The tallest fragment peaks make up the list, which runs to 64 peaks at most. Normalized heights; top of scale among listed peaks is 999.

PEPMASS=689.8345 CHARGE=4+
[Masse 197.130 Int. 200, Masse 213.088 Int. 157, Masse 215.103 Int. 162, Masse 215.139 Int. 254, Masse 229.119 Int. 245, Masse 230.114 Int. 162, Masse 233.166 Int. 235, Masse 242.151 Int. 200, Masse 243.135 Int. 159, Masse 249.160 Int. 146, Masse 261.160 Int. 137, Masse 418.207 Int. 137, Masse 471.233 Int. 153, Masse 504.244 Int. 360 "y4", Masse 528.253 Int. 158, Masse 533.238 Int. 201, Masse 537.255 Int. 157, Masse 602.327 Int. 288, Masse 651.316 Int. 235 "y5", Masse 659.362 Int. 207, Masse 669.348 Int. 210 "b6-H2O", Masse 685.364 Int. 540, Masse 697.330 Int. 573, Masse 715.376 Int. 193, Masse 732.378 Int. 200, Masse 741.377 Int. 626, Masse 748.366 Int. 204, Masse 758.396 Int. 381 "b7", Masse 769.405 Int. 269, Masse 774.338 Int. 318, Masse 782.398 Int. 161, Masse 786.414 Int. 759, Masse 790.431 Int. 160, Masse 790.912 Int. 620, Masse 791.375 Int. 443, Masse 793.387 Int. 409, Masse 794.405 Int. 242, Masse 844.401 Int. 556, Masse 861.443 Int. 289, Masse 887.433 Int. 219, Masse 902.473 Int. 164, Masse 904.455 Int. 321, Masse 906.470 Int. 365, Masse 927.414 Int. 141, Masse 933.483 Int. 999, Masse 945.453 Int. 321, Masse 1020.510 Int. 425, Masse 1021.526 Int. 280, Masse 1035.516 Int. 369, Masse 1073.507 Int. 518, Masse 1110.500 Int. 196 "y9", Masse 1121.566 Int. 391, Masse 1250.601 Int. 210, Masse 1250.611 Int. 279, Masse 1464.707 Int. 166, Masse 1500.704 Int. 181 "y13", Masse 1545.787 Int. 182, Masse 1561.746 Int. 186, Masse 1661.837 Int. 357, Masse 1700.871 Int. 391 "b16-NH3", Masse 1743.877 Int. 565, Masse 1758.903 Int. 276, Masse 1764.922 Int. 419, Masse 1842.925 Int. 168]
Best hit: DALHHLALQEQPGHVALDC[+57.0215]FAEER
Conf.: 60%
Close rivals: anything else 40%
Neutral mass: 2755.309 Da

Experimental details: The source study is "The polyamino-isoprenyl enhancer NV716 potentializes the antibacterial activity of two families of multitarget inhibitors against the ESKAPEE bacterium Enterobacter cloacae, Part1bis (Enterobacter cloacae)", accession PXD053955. Source organism: Enterobacter cloacae. Recorded for this sample: strain: ATCC 23355; material: cell lysate; extract: streptavidin enrichment of click-labelled proteins. Proteins were proteolysed with trypsin. MS used: Q Exactive Plus. The software merged each recognised isotope cluster into one peak at charge 1.